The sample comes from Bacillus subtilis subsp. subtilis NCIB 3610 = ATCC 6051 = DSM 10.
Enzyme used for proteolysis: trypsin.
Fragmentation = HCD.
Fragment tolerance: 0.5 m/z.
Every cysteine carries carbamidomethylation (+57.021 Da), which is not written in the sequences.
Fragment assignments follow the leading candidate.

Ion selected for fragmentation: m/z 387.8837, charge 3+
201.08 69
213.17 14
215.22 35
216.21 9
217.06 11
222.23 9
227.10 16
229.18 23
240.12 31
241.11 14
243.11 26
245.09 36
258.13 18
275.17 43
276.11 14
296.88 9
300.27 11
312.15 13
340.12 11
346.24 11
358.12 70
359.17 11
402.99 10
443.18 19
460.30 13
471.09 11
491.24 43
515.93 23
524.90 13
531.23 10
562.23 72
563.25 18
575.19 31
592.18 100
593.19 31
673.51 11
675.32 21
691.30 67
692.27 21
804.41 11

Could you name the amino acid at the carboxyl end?
Lysine, written K.

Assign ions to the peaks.
275.17 y2 +KK, 491.24 y4 +SE, 592.18 y5 +T, 296.88 y5^2, 691.30 y6 +V, 346.24 y6^2, 804.41 y7 +I, 402.99 y7^2, 460.30 y8^2 +D, 524.90 y9^2 +E, 243.11 b2 +IE, 358.12 b3 +D, 471.09 b4 +I, 258.13 y2-17, 515.93 y9-18^2, 340.12 b3-18, 215.22 a2, 443.18 a4, 359.17 b3 iso1, 593.19 y5 iso1, 692.27 y6 iso1

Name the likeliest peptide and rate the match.
IEDIVTSEKK, near certain, 99%

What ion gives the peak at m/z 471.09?
Peak m/z 471.09 -> b4: the first 4 residues (IEDI), charge 1+.

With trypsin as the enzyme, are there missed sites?
1; cleavage was missed after K9.

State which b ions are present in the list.
b2, b3 and b4.